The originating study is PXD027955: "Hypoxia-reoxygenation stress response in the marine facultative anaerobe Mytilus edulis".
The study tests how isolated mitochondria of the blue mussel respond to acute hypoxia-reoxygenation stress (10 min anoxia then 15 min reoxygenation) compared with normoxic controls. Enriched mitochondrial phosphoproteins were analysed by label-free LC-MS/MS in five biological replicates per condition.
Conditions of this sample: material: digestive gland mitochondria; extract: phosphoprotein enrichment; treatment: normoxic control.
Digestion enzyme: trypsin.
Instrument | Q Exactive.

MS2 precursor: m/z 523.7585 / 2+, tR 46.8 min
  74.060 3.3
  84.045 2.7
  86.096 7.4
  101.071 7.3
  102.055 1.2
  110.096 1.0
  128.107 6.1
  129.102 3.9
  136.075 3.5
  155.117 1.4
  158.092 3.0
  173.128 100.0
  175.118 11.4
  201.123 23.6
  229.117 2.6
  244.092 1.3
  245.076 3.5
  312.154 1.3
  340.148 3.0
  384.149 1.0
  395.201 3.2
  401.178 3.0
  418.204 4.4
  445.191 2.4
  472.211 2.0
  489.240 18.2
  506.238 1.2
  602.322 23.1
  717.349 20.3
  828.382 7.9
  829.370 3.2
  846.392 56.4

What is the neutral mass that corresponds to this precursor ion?
It is 1045.502 Da, since (m/z − 1.00728) × 2 gives that value.

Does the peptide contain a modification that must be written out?
No, there is none to report.

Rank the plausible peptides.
{"TVEDIANER": "high, 99%"}

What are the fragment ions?
74.060 = a1; 84.045 = Imm-E-H2O; 86.096 = Imm-L/I; 102.055 = Imm-E; 158.092 = y1-NH3; 173.128 = a2; 175.118 = y1; 201.123 = b2; 229.117 = VE internal; 244.092 = NE internal; 245.076 = ED internal; 312.154 = b3-H2O; 401.178 = y3-NH3; 418.204 = y3; 445.191 = b4; 472.211 = y4-NH3; 489.240 = y4; 602.322 = y5; 717.349 = y6; 828.382 = y7-H2O; 829.370 = y7-NH3; 846.392 = y7

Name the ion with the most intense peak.
Assignment for m/z 173.128: a2, i.e. the first 2 residues (TV), charge 1+, minus CO.